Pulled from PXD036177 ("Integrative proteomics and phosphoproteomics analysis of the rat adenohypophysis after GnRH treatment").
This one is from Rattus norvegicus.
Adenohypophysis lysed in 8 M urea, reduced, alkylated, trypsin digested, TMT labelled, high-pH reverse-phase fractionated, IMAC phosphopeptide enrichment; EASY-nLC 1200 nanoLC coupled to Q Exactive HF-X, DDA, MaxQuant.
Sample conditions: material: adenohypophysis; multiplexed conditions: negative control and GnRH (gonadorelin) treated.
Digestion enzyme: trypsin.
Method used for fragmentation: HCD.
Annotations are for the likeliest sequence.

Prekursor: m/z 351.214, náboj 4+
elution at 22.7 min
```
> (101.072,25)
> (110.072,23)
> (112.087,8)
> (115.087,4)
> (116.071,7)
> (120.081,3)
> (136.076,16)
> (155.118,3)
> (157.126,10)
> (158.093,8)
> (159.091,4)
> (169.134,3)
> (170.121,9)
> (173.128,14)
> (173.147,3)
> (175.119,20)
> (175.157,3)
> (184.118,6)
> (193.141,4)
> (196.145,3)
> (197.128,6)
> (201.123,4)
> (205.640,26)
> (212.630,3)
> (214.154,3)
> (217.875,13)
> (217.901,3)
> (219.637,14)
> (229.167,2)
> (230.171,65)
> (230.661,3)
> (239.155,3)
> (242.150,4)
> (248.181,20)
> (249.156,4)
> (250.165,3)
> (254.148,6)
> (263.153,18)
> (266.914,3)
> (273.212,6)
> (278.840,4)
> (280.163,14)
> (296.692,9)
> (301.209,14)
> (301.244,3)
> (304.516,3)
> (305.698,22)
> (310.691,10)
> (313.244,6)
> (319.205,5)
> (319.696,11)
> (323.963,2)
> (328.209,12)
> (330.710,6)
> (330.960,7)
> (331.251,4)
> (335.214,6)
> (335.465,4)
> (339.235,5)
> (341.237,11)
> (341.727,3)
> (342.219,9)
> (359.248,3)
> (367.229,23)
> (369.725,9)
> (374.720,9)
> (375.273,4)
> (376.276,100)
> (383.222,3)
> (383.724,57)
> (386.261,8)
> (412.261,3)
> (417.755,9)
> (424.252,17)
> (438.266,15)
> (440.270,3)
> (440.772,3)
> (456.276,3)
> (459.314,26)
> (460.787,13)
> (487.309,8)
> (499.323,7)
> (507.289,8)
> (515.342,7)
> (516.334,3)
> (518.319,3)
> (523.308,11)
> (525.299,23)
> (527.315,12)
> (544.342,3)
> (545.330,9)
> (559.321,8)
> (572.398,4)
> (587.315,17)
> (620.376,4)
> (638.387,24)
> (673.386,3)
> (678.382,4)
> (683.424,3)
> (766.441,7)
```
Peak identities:
* 376.276 = y1
* 523.308 = y2
* 301.209 = b1
* 438.266 = b2
* 219.637 = b2^2
* 525.299 = b3
* 263.153 = b3^2
* 638.387 = b4
* 319.696 = b4^2
* 766.441 = b5
* 383.724 = b5^2
* 440.270 = b6^2
* 359.248 = y1-NH3
* 459.314 = y2-CH4SO
* 572.398 = y3-CH4SO
* 507.289 = b3-H2O
* 254.148 = b3-H2O^2
* 620.376 = b4-H2O
* 310.691 = b4-H2O^2
* 374.720 = b5-H2O^2
* 273.212 = a1
* 335.214 = parent-CH4SO^4
* 101.072 = imm(Q)
* 110.072 = imm(H)
* 230.171 = intact tag
* 335.465 = parent-CH4SO^4 M+1
* 440.772 = b6^2 M+1
Candidate peptides:
  (+229.16)-AHSIQIM(+15.99)K(+229.16) (near certain, 99%)
Elemental formula: C56[13C]8H110N14[15N]2O16S; Calculated monoisotopic mass: 1400.8216 Da; Bond coverage: 7 of 7; Precursor neutral mass: 1400.827 Da; Residues whose order the peaks leave open: none